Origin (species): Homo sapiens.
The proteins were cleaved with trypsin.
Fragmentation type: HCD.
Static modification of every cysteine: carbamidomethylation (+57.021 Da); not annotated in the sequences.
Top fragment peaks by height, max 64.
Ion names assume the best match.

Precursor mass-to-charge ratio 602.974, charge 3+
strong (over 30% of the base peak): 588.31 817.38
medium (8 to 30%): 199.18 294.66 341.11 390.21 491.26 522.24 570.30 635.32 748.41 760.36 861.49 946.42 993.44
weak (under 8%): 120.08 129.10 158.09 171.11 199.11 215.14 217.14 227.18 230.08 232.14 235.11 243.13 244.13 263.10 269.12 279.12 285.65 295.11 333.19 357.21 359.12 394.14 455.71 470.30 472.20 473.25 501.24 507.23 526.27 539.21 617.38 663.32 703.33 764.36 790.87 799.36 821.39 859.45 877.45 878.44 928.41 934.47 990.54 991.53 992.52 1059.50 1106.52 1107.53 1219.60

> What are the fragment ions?
232.14 = y2, 333.19 = y3, 390.21 = y4, 491.26 = y5, 588.31 = y6, 294.66 = y6²⁺, 703.33 = y7, 760.36 = y8, 817.38 = y9, 946.42 = y10, 1059.50 = y11, 790.87 = y15²⁺, 227.18 = b2, 470.30 = b4, 748.41 = b6, 861.49 = b7, 990.54 = b8, 1219.60 = b11, 158.09 = y1-NH3, 473.25 = y5-H2O, 570.30 = y6-H2O, 285.65 = y6-H2O²⁺, 799.36 = y9-H2O, 928.41 = y10-H2O, 199.18 = a2, 171.11 = internal PT-CO, 199.11 = internal PT, 215.14 = internal IQ(deam)-CO, 230.08 = internal GGD, 235.11 = internal DF-CO, 243.13 = internal IQ(deam), 244.13 = internal KD, 263.10 = internal DF, 279.12 = internal FM, 357.21 = internal IKD, 359.12 = internal Q(deam)GGD, 394.14 = internal DFM, 507.23 = internal DFMI, 522.24 = internal KDFM, 120.08 = F immonium

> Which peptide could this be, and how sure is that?
1. IIKDFMIQ(deam)GGDPTGTGR	99%

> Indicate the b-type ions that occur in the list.
b2, b4, b6, b7, b8 and b11.

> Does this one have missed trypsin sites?
The count is 1, after K3.

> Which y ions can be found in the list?
y2, y3, y4, y5, y6, y7, y8, y9, y10, y11 and y15.

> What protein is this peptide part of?
Peptidyl-prolyl cis-trans isomerase-like 1 (PPIL1, Q9Y3C6), residues 56 to 72.